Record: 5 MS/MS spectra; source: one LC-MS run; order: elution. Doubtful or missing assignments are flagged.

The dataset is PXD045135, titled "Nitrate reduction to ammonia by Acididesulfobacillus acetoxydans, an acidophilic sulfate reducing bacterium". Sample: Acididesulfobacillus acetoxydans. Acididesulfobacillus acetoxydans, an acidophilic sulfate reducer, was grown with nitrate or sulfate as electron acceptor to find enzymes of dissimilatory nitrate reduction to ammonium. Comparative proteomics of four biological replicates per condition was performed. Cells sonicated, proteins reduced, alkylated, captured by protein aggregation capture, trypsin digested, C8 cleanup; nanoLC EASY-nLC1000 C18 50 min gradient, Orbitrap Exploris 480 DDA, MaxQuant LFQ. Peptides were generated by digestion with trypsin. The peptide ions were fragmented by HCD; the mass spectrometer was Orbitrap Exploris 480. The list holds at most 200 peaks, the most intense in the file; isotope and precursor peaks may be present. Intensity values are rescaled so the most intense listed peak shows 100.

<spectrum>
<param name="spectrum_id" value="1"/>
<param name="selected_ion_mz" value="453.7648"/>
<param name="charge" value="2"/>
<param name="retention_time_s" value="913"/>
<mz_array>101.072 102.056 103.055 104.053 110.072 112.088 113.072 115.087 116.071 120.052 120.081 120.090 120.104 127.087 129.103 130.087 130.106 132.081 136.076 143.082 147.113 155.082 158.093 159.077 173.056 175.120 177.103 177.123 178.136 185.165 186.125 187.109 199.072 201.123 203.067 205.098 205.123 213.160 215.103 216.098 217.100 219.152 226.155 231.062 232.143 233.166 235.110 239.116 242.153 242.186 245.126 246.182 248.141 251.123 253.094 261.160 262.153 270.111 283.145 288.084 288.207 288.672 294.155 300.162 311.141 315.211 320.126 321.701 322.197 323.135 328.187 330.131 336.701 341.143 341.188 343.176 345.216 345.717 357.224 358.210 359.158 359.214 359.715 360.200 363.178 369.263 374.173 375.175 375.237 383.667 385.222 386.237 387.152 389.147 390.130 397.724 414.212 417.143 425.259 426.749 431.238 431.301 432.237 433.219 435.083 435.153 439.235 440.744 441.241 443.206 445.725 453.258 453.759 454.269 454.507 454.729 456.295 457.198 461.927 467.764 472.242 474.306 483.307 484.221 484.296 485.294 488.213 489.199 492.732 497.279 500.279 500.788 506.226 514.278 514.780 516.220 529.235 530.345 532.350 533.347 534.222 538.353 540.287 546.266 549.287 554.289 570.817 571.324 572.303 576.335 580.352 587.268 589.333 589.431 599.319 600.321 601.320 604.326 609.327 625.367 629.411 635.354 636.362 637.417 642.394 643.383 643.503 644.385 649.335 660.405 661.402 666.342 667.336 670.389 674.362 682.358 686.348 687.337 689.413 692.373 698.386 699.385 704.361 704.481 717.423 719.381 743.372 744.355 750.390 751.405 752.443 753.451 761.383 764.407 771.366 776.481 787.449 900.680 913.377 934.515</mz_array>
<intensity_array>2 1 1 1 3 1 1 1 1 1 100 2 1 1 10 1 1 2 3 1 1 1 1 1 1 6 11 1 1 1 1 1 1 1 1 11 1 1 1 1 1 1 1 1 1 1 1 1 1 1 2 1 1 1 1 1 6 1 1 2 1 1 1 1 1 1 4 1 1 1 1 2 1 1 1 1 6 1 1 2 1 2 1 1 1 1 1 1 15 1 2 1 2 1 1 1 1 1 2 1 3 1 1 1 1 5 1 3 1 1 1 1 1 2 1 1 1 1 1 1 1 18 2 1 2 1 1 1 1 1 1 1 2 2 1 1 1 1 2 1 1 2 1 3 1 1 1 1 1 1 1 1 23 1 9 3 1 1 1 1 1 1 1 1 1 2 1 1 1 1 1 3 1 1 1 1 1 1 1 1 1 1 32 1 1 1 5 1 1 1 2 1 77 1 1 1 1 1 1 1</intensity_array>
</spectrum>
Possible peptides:
- GPDVIHLR (confidence 0.70)
Annotated peaks:
ion	m/z
immonium H	110.072
immonium R-NH3	112.088
a2	127.087
b2	155.082
y1-NH3	158.093
y1	175.120
y4-NH3++	261.160
b3	270.111
y2	288.207
y3	425.259
y4	538.353
y5	637.417
y6	752.443
y6 isotope	753.451

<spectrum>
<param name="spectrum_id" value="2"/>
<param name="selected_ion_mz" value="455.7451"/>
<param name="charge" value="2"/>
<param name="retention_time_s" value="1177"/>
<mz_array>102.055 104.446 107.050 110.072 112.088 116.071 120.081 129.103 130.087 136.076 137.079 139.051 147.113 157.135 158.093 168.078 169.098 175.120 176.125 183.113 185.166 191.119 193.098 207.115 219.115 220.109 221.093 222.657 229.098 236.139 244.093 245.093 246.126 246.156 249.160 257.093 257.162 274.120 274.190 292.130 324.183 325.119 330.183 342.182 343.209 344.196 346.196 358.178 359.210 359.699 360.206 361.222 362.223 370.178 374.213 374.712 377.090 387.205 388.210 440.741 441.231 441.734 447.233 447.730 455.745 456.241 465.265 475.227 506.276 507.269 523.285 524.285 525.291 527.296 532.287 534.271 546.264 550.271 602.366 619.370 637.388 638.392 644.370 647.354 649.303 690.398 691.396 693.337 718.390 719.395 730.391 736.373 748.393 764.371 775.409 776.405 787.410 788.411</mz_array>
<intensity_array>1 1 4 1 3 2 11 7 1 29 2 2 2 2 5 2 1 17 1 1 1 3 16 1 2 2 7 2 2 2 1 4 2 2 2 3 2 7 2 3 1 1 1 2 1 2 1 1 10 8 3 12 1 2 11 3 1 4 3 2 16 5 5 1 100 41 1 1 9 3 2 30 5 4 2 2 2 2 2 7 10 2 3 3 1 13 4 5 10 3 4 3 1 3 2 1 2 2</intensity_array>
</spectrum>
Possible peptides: unknown

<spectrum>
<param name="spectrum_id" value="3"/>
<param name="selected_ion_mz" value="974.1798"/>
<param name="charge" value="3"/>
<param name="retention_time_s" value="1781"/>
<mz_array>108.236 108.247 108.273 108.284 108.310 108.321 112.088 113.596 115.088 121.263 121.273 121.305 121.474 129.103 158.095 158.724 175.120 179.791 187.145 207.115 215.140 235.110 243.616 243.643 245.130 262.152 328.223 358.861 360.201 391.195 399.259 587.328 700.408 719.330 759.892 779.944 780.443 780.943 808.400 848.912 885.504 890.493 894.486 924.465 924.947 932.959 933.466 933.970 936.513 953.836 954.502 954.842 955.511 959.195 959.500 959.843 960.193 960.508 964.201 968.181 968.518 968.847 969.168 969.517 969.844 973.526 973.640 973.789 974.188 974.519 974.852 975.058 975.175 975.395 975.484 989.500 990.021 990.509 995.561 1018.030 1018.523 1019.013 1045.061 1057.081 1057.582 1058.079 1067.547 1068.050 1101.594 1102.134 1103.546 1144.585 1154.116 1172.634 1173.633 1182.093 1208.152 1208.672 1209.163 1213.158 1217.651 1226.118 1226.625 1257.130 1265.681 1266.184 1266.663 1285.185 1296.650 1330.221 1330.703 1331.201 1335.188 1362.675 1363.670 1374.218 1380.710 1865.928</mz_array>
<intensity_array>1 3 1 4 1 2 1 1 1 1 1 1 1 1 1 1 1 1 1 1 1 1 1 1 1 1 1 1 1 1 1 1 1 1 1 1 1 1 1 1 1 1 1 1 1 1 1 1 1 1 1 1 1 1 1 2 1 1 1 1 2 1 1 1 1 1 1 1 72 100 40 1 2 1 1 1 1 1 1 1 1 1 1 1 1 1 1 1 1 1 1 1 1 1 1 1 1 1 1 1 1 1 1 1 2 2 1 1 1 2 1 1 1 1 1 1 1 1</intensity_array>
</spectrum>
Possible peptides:
- TLLAASGTAVGLPAGQMGNSEVGHLNIGAGR as its M+1 isotope (confidence 0.98)
PTMs: none | Monoisotopic mass: 2918.5032 Da | Order not fixed by the main ion series: T1-L2, A5-S6, G7-A9, P13-A14, G15-M17, G18-V22, G23-H24, N26-I27, G28-G30
Annotated peaks:
ion	m/z
immonium R-NH3	112.088
y1-NH3	158.095
y1	175.120
a2	187.145
b2	215.140
b3	328.223
y4	360.201
b4	399.259
y6	587.328
y7	700.408
y17++	848.912
b10	885.504
y9	894.486
y19++	932.959
y19++ isotope	933.466
y19++ 2nd isotope	933.970
prec-NH3+++	968.181
prec-NH3+++ isotope	968.518
prec-NH3+++ 2nd isotope	968.847
y20++	989.500
y21++	1018.030
y21++ isotope	1018.523
y22++	1067.547
y22++ isotope	1068.050
y24-H2O++	1144.585
y25++	1182.093
y28++	1296.650
y14-H2O	1362.675
y14-H2O isotope	1363.670
y14	1380.710

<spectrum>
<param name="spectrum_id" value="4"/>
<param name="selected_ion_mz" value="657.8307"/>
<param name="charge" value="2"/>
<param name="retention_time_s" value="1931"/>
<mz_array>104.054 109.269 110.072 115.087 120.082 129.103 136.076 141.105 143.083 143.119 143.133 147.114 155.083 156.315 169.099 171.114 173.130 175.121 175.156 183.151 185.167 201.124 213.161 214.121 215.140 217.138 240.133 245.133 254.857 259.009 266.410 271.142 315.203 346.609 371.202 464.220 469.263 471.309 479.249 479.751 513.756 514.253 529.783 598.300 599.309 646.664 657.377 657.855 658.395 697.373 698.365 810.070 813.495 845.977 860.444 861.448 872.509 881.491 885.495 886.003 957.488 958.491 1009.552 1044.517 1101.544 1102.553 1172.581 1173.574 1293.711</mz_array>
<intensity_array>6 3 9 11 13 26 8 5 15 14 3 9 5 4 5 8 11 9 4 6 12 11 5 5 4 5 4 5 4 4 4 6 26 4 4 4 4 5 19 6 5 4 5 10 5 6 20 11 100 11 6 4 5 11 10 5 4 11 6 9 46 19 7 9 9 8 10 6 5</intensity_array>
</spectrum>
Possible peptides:
- AAAGSP(ox)FVEFFR (confidence 0.65)
Annotated peaks:
ion	m/z
a2	115.087
immonium F	120.082
b2	143.083
y1	175.121
b3	214.121
b4	271.142
y3	469.263
y7++	479.249
y7++ isotope	479.751
y8-H2O++	513.756
y8-H2O++ isotope	514.253
y4	598.300
y5	697.373
y7	957.488
y7 isotope	958.491
y8	1044.517
y9	1101.544
y9 isotope	1102.553
y10	1172.581

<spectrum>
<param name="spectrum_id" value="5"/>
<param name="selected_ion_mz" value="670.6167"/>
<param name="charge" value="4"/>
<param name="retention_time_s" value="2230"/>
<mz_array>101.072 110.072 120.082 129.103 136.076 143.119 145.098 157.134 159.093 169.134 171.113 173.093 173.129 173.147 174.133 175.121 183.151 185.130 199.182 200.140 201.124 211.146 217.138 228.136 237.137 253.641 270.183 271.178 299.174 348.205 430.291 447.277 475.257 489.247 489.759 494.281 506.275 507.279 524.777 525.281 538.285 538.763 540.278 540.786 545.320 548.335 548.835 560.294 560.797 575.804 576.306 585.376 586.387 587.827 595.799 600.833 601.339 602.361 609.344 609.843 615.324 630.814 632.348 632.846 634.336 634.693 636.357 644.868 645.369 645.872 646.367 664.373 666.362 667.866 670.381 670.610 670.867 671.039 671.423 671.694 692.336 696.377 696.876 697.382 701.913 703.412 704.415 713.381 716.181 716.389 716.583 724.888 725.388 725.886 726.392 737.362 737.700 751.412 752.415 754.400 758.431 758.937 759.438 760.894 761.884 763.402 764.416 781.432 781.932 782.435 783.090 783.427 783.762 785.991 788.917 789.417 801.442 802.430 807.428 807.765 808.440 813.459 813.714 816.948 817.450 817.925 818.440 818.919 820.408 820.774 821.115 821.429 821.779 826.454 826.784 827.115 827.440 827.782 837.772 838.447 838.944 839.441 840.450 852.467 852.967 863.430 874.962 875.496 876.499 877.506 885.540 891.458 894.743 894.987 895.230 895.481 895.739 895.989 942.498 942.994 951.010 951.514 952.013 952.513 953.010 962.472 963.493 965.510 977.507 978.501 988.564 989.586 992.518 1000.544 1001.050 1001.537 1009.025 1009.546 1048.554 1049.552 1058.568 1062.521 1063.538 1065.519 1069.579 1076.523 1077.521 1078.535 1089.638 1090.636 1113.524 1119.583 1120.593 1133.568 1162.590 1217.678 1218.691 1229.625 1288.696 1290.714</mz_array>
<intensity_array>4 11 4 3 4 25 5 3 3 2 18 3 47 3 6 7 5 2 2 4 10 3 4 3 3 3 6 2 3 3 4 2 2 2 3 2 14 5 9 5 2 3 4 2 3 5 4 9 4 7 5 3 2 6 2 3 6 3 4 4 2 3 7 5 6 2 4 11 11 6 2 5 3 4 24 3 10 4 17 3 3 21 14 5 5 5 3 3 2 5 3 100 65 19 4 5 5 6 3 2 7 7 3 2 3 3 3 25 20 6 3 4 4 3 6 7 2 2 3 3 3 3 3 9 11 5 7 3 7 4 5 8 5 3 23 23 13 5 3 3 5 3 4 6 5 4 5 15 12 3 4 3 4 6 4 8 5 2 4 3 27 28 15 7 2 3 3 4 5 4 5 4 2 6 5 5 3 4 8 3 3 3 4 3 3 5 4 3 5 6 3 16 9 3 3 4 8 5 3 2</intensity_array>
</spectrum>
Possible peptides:
- SLGGSDRFATAVNIAQTLGSLEKVSR as its M+2 isotope (confidence 0.85)
PTMs: none | Monoisotopic mass: 2676.4195 Da | Order not fixed by the main ion series: S1-L2, G4-F8, A9-A11, N13-I14, G19-S25
Annotated peaks:
ion	m/z
immonium Q	101.072
immonium F	120.082
a2	173.129
a2 isotope	174.133
y1	175.121
b2	201.124
y10++	545.320
y11-NH3++	600.833
y5-NH3	601.339
y11++	609.344
y11++ isotope	609.843
y12-NH3++	636.357
y12++	644.868
y12++ isotope	645.369
y12++ 2nd isotope	645.872
y14++	758.431
y14++ isotope	758.937
y14++ 2nd isotope	759.438
y7-NH3	801.442
y23+++	807.428
y23+++ isotope	807.765
b8	820.408
y24+++	826.454
y24+++ isotope	826.784
y24+++ 2nd isotope	827.115
y8	875.496
y8 isotope	876.499
y8 2nd isotope	877.506
b20-NH3++	965.510
y9	988.564
b11	1063.538
y10	1089.638
y10 isotope	1090.636
b12	1162.590
y11	1217.678
y11 isotope	1218.691